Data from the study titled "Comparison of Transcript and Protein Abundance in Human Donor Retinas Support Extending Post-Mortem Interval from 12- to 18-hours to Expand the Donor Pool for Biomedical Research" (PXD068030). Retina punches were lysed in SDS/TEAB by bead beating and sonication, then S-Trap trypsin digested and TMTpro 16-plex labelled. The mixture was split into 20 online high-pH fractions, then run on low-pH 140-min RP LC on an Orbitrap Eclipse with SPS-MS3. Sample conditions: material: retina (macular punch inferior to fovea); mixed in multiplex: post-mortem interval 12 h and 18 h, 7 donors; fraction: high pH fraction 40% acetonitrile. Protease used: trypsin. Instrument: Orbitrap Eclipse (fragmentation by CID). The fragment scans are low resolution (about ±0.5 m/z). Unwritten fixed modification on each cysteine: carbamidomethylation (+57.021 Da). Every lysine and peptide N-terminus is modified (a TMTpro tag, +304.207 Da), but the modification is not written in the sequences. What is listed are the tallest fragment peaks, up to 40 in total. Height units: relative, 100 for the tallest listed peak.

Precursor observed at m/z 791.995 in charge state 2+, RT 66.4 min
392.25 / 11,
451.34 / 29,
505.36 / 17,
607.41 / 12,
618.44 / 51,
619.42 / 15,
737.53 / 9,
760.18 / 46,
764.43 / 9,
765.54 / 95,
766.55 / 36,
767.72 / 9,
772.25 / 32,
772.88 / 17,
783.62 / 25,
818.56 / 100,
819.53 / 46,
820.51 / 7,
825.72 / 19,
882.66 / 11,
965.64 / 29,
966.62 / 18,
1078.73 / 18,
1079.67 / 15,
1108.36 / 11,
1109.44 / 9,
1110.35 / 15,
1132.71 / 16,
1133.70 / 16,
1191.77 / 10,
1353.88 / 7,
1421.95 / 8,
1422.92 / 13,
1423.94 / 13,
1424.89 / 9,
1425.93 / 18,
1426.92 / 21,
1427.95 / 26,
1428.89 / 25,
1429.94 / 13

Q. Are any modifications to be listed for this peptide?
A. No, there is none to report.

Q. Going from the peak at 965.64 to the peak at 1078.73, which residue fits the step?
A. The match is leucine or isoleucine (L/I): gap 113.09, residue mass 113.08.

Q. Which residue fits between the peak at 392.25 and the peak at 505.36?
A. Measured gap 113.11 versus residue mass 113.08: a match to leucine or isoleucine (L/I).

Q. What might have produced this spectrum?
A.
1) SILFPNGVK, 99%

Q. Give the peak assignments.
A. 392.25 (b1), 451.34 (y1), 505.36 (b2), 607.41 (y3), 618.44 (b3), 619.42 (b3+i), 737.53 (a4), 765.54 (b4), 766.55 (b4+i), 818.56 (y5), 819.53 (y5+i), 965.64 (y6), 966.62 (y6+i), 1078.73 (y7), 1079.67 (y7+i), 1132.71 (b8), 1191.77 (y8)

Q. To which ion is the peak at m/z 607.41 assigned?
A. The identity of the m/z 607.41 peak is y3: the last 3 residues (GVK), charge 1+.

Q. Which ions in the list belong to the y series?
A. y1, y3, y5, y6, y7 and y8.

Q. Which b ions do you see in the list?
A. b1, b2, b3, b4 and b8.